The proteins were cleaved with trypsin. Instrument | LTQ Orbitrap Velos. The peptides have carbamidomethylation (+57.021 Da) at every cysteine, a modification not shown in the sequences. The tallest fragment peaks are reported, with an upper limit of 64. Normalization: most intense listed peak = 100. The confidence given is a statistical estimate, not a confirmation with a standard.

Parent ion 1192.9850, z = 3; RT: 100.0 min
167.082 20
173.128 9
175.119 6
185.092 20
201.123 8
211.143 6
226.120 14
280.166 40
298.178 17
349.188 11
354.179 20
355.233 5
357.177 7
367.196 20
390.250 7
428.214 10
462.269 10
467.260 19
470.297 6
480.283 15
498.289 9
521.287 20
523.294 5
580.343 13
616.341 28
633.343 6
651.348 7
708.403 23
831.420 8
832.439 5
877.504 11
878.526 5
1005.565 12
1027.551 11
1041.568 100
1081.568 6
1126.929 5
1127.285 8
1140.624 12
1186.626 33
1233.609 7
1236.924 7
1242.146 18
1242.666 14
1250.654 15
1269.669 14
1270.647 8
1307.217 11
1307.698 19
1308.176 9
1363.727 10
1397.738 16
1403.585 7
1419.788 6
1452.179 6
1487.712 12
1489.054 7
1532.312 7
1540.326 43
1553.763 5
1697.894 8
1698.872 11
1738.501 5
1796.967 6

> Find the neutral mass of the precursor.
First m/z − 1.00728, then × 3: 3575.933 Da.

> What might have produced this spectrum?
SLPSLPQQLIQPLTTYVSGGVQEVPLSQPESKR (confidence 0.99)

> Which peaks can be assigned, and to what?
167.082 is int(PS-18), 173.128 is a2, 175.119 is y1, 185.092 is int(PS), 201.123 is b2, 211.143 is int(LP), 226.120 is int(PQ), 280.166 is b3-18, 298.178 is b3, 354.179 is int(PQQ), 355.233 is int(QLI), 357.177 is int(VQE), 367.196 is b4-18, 390.250 is y3, 467.260 is int(LPQQ), 470.297 is a5, 480.283 is b5-18, 498.289 is b5, 521.287 is y9^2, 580.343 is int(PQQLI), 616.341 is y5, 651.348 is int(PSLPQQ), 708.403 is int(PQQLIQ), 831.420 is y7, 1041.568 is y9, 1081.568 is y20^2, 1140.624 is y10, 1186.626 is y22^2, 1242.146 is y23-17^2, 1250.654 is y23^2, 1269.669 is y11, 1307.217 is y24^2, 1363.727 is y25^2, 1397.738 is y12, 1540.326 is y28^2, 1697.894 is y16, 1796.967 is y17